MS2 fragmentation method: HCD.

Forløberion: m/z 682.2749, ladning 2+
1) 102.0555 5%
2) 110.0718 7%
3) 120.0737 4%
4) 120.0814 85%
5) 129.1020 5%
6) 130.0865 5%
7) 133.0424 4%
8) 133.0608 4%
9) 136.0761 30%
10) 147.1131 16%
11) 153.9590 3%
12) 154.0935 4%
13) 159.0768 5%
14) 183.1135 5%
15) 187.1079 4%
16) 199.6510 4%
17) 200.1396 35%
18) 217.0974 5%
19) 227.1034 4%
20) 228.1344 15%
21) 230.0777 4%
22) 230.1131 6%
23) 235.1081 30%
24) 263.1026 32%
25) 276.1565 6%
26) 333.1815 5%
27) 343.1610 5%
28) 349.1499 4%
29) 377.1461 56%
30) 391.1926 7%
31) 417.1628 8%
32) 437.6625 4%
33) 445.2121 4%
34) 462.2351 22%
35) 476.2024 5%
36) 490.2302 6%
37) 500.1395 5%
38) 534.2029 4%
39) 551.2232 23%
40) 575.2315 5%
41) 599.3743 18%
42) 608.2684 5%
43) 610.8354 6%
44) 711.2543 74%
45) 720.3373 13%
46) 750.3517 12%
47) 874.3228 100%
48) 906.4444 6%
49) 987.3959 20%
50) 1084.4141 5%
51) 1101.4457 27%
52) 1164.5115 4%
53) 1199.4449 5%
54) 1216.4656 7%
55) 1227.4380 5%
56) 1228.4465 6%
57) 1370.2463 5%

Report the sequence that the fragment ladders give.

Precursor m/z 682.2749, charge 2+, neutral mass 1362.535 Da.

y ladder, read from the C-terminal end, beginning with water plus a proton (19.018):
y? 391.1926: +372.1748 = a gap consistent with W + W
y? 551.2232: +160.0306 = C(+57.02)
y? 711.2543: +160.0311 = C(+57.02)
y? 874.3228: +163.0685 = Y
y? 987.3959: +113.0731 = L/I
y? 1101.4457: +114.0498 = N
y? 1216.4656: +115.0199 = D
How far from the last y ion to MH+? 147.08 = F

b series from the N-terminal end, starting value H+ (1.007):
b2 263.1026: +262.0953 = a gap that could be D + F, or M + M
b3 377.1461: +114.0435 = N
b4 490.2302: +113.0841 = L/I

These steps get as far as FDNLYC(cam)C(cam)[372.1748 Da], leaving the gaps open. Each L may be isoleucine.

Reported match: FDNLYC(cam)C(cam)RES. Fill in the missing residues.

372.1748 Da is RES, whose residues add up to 372.176.
Calculated mass 1362.533 Da; observed 1362.535 Da.

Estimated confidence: 99%
Explained peaks: E immonium 102.06; F immonium 120.08; C(cam) immonium 133.04; Y immonium 136.08; internal NL-CO 200.14; internal NL 228.13; internal DN 230.08; a2+ 235.11; b2+ 263.10; internal DNL 343.16; a3+ 349.15; b3+ 377.15; y3+ 391.19; y6++ 437.66; a4+ 462.24; b4+ 490.23; y4-NH3+ 534.20; y4+ 551.22; y5+ 711.25; y6+ 874.32; y7+ 987.40; y8-NH3+ 1084.41; y8+ 1101.45; y9-NH3+ 1199.44; y9+ 1216.47